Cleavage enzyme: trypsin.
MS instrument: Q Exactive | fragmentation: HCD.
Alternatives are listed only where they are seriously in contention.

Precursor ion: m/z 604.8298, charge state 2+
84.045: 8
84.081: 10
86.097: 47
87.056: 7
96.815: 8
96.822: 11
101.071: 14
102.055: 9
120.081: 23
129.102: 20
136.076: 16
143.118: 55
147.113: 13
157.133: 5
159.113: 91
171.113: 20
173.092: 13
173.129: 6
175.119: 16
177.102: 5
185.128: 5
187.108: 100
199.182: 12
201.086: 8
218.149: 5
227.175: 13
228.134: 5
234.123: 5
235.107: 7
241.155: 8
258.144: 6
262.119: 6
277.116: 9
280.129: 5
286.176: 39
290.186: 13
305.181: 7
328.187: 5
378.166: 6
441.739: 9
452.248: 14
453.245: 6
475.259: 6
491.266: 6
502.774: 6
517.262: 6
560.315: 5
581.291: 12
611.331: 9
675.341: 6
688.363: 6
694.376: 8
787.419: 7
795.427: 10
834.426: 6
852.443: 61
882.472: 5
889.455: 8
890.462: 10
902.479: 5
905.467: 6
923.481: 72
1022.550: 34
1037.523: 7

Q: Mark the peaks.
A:
mz,ion
84.045,Imm-E-H2O
84.081,Imm-K-NH3
86.097,Imm-L/I
102.055,Imm-E
120.081,Imm-F
129.102,y1-H2O
143.118,int(VA-CO)
147.113,y1
159.113,a2
171.113,int(VA)
187.108,b2
218.149,y2
228.134,int(VAG)
235.107,int(FS)
277.116,int(EF)
286.176,b3
305.181,y3
452.248,y4
502.774,y10-H2O++
581.291,y5
694.376,y6
795.427,y7
834.426,y8-H2O
852.443,y8
905.467,y9-H2O
923.481,y9
1022.550,y10

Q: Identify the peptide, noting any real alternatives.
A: SVVAGTIEFSAK - 99%

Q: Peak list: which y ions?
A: y1, y2, y3, y4, y5, y6, y7, y8, y9 and y10.

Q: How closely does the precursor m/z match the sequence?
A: m/z (calc) = 604.8297; error = +0.2 ppm.

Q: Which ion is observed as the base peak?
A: Ion b2 is the peak at m/z 187.108: the first 2 residues (SV), charge 1+.